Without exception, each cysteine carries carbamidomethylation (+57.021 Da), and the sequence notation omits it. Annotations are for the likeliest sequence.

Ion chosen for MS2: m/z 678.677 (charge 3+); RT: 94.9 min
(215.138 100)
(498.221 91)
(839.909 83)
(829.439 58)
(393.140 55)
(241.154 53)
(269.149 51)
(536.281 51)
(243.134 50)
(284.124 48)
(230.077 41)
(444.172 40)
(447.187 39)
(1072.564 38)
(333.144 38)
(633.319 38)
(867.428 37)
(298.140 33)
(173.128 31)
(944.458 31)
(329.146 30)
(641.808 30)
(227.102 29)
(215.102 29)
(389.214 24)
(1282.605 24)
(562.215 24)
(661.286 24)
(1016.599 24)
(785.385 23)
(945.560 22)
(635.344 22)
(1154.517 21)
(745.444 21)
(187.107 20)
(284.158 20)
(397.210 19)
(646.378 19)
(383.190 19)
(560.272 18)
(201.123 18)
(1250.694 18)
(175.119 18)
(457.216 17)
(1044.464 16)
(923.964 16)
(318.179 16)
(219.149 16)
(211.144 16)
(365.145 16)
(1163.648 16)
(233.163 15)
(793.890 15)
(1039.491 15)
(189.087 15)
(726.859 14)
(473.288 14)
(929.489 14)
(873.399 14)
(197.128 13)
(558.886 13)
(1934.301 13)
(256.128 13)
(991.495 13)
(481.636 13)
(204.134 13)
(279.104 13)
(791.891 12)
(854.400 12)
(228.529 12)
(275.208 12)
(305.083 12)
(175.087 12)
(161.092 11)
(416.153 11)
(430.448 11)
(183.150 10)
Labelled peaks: [(187.11, "y2-NH3"), (204.13, "y2"), (215.14, "a2"), (243.13, "b2"), (298.14, "internal PEA"), (318.18, "y3"), (389.21, "y4"), (397.21, "internal PEAV"), (536.28, "y5"), (560.27, "y16^3+"), (635.34, "y6"), (641.81, "y12^2+"), (726.86, "y14^2+"), (839.91, "y16^2+"), (944.46, "b18^2+"), (1039.49, "y10"), (1154.52, "y11"), (1282.61, "y12")]
Best match: EILPEAVKDTGDMVFANGK, near certain
Calculated mass: 2033.0139 Da
Share of listed intensity explained: 29%
Bonds covered: 12 of 18
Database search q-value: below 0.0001
Protein match: Myelin regulatory factor (MYRF, Q9Y2G1)
Location: 643-661
Organism: Homo sapiens
Neutral mass: 2033.009 Da
Order taken from the database: E1-I2, P4-E5, A6-V7, T10-M13

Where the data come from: The sample was sourced from Homo sapiens. Protease for the digest: trypsin. Instrument for these spectra: Orbitrap Fusion Lumos.